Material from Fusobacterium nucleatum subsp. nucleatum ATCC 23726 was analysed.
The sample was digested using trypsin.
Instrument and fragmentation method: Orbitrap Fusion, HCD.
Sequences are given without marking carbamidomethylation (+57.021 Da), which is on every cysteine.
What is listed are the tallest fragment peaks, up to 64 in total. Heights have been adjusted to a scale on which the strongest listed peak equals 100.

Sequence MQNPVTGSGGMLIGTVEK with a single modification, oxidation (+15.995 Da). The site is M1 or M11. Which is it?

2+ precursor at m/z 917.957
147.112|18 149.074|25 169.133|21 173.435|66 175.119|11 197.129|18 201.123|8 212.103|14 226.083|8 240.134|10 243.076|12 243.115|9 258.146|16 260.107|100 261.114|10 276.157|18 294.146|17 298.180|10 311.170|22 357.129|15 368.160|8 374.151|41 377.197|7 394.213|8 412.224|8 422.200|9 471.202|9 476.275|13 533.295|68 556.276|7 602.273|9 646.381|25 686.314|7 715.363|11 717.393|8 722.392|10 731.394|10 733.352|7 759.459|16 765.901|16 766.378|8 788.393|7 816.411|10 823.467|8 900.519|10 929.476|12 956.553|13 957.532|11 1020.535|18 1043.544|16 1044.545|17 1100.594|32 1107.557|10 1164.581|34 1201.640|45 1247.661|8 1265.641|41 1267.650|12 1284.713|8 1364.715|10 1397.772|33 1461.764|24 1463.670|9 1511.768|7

M11 carries the modification: MQNPVTGSGGM[+15.9949]LIGTVEK. Take b2 at 260.107, b3 at 374.151 and y13 at 1265.641: this evidence fits M11 and not M1.

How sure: 0.99
Annotation: b2 = 260.107; y5 = 533.295; y13-CH4SO = 1201.640; y13 = 1265.641; b3 = 374.151; y12 = 1164.581; y15-CH4SO = 1397.772; y12-CH4SO = 1100.594; y6 = 646.381; y15 = 1461.764; int. NPV = 311.170; int. PV-CO = 169.133; y1 = 147.112; int. PV = 197.129; y2 = 276.157; y10 = 1020.535; y7 = 759.459; y2-H2O = 258.146; b3-NH3 = 357.129; int. NP = 212.103; y4 = 476.275; b2-NH3 = 243.076; y15++ = 731.394; y14 = 1364.715; y15-H2O++ = 722.392; y11 = 1107.557; b4 = 471.202; int. VT = 201.123; y16++ = 788.393